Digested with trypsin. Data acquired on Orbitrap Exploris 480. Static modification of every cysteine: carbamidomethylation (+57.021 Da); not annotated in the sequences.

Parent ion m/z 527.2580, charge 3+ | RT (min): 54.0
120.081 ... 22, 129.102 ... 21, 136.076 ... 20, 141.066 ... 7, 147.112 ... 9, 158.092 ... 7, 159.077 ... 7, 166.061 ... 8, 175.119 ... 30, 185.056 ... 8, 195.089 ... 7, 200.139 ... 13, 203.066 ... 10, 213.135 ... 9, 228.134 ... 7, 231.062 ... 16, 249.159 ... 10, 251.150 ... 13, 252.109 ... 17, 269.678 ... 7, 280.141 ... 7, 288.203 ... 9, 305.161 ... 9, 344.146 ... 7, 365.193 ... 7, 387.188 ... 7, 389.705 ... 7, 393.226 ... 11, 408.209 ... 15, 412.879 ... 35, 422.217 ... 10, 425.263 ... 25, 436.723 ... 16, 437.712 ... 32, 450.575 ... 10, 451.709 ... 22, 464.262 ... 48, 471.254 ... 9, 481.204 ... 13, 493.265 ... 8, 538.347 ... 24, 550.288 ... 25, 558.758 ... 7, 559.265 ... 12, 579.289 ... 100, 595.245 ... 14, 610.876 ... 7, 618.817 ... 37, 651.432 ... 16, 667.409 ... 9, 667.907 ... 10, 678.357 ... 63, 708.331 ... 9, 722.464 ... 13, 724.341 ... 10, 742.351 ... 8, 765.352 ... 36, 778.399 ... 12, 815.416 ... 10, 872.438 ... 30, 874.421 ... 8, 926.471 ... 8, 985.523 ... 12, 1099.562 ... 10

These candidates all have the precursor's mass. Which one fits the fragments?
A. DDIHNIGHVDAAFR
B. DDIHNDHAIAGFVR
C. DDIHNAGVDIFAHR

Option A, DDIHNIGHVDAAFR. b and y ions matched: 22 for A, 10 for B and 10 for C.

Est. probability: 99%
Assigned peaks: 175.119 -> y1+ +R | 393.226 -> y3+ +AF | 464.262 -> y4+ +A | 579.289 -> y5+ +D | 678.357 -> y6+ +V | 815.416 -> y7+ +H | 408.209 -> y7++ | 872.438 -> y8+ +G | 436.723 -> y8++ | 985.523 -> y9+ +I | 493.265 -> y9++ | 1099.562 -> y10+ +N | 550.288 -> y10++ | 618.817 -> y11++ +H | 412.879 -> y11+++ | 450.575 -> y12+++ +I | 231.062 -> b2+ +DD | 344.146 -> b3+ +I | 481.204 -> b4+ +H | 595.245 -> b5+ +N | 708.331 -> b6+ +I | 765.352 -> b7+ +G | 451.709 -> b8++ +H | 558.758 -> b10++ +VD | 158.092 -> y1-NH3+ | 305.161 -> y2-NH3+ | 203.066 -> a2+ | 195.089 -> internal GH | 200.139 -> internal NI-CO | 228.134 -> internal NI | 251.150 -> internal IH | 252.109 -> internal HN | 365.193 -> internal IHN | 422.217 -> internal HNIG | 120.081 -> Imm-F